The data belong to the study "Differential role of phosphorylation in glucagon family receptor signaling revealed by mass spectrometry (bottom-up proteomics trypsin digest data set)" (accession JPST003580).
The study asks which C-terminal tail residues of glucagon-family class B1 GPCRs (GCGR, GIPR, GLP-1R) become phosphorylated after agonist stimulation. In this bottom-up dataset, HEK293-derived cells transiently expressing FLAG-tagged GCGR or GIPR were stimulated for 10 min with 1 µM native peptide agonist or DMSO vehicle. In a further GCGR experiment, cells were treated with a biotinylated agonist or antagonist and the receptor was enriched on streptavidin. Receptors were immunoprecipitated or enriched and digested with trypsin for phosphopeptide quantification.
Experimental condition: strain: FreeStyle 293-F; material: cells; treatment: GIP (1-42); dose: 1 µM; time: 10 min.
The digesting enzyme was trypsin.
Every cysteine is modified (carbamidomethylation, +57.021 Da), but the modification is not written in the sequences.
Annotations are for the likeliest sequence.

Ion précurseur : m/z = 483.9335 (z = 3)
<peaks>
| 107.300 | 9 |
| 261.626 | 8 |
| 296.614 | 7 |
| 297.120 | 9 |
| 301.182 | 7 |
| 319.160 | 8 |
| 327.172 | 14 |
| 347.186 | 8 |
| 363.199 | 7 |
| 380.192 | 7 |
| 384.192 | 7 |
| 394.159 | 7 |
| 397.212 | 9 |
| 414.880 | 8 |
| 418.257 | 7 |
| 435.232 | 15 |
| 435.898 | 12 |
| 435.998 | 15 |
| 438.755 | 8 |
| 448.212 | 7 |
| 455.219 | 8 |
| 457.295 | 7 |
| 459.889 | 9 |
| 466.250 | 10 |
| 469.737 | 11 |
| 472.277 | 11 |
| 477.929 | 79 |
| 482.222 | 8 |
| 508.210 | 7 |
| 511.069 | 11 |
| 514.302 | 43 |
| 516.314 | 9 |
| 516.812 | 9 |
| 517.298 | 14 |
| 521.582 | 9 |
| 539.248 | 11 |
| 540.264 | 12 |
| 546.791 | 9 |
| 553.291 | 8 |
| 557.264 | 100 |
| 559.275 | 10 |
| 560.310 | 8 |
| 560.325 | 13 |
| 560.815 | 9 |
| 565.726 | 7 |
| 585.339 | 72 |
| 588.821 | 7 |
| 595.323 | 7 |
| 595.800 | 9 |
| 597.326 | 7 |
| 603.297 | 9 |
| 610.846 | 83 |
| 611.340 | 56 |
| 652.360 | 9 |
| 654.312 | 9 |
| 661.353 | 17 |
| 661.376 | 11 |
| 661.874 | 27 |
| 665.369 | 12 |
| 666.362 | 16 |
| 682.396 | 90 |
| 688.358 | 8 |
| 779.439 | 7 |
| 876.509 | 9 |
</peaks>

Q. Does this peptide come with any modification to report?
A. Nope.

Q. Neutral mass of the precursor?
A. The calculation (m/z − 1.00728) × 3 returns 1448.779 Da.

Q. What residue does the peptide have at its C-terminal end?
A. Lysine, K.

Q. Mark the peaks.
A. 457.295 (y4+); 514.302 (y5+ +G); 585.339 (y6+ +A); 682.396 (y7+ +P); 779.439 (y8+ +P); 876.509 (y9+ +P); 438.755 (y9++); 516.812 (y10++ +R); 560.325 (y11++ +S); 610.846 (y12++ +T); 661.376 (y13++ +T); 665.369 (y7-NH3+); 652.360 (y13-H2O++); 557.264 (b5-NH3+); 654.312 (b6-NH3+); 327.172 (b6-H2O++); 477.929 (p-H2O+++); 363.199 (int. PPPA); 380.192 (int. PPAGG)

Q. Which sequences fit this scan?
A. QTTSRPPPAGGRPK
Match confidence: 0.99

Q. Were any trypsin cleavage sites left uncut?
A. None present.

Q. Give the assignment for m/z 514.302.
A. That peak, m/z 514.302, is y5+: the last 5 residues (GGRPK), charge 1+.

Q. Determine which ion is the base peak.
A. For m/z 557.264, the assignment is b5-NH3+: the first 5 residues (QTTSR), charge 1+ after loss of ammonia.